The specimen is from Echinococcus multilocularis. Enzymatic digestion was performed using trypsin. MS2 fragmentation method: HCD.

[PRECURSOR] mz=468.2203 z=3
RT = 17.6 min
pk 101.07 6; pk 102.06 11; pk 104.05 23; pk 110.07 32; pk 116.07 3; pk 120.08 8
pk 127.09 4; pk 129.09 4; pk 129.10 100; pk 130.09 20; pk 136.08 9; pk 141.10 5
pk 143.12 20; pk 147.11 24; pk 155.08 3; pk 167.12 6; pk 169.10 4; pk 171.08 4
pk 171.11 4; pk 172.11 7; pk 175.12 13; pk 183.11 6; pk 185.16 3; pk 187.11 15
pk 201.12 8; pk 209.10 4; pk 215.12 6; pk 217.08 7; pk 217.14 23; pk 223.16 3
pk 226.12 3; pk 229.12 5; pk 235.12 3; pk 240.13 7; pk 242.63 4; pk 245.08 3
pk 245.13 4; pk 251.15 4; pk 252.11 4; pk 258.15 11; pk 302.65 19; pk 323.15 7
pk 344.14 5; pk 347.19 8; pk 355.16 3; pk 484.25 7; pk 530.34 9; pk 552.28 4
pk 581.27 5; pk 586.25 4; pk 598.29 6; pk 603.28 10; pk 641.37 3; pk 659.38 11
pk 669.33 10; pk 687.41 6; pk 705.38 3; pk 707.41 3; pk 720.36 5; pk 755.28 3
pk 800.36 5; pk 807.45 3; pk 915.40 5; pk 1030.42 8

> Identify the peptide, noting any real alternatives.
KMLDDMANHAEK, firm

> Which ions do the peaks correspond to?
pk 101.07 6 [unknown]; pk 102.06 11 [immonium E]; pk 104.05 23 [immonium M]; pk 110.07 32 [immonium H]; pk 116.07 3 [unknown]; pk 120.08 8 [unknown]
pk 127.09 4 [unknown]; pk 129.09 4 [unknown]; pk 129.10 100 [y1-H2O]; pk 130.09 20 [y1-NH3]; pk 136.08 9 [unknown]; pk 141.10 5 [unknown]
pk 143.12 20 [unknown]; pk 147.11 24 [y1]; pk 155.08 3 [unknown]; pk 167.12 6 [unknown]; pk 169.10 4 [unknown]; pk 171.08 4 [unknown]
pk 171.11 4 [unknown]; pk 172.11 7 [unknown]; pk 175.12 13 [unknown]; pk 183.11 6 [unknown]; pk 185.16 3 [unknown]; pk 187.11 15 [unknown]
pk 201.12 8 [unknown]; pk 209.10 4 [unknown]; pk 215.12 6 [unknown]; pk 217.08 7 [unknown]; pk 217.14 23 [unknown]; pk 223.16 3 [unknown]
pk 226.12 3 [unknown]; pk 229.12 5 [unknown]; pk 235.12 3 [unknown]; pk 240.13 7 [unknown]; pk 242.63 4 [y4++]; pk 245.08 3 [unknown]
pk 245.13 4 [unknown]; pk 251.15 4 [unknown]; pk 252.11 4 [unknown]; pk 258.15 11 [y2-H2O]; pk 302.65 19 [unknown]; pk 323.15 7 [ANH internal]
pk 344.14 5 [y9+++]; pk 347.19 8 [y3]; pk 355.16 3 [unknown]; pk 484.25 7 [y4]; pk 530.34 9 [unknown]; pk 552.28 4 [unknown]
pk 581.27 5 [y5-NH3]; pk 586.25 4 [b5-NH3]; pk 598.29 6 [y5]; pk 603.28 10 [b5]; pk 641.37 3 [unknown]; pk 659.38 11 [unknown]
pk 669.33 10 [y6]; pk 687.41 6 [unknown]; pk 705.38 3 [unknown]; pk 707.41 3 [unknown]; pk 720.36 5 [unknown]; pk 755.28 3 [unknown]
pk 800.36 5 [y7]; pk 807.45 3 [unknown]; pk 915.40 5 [y8]; pk 1030.42 8 [y9]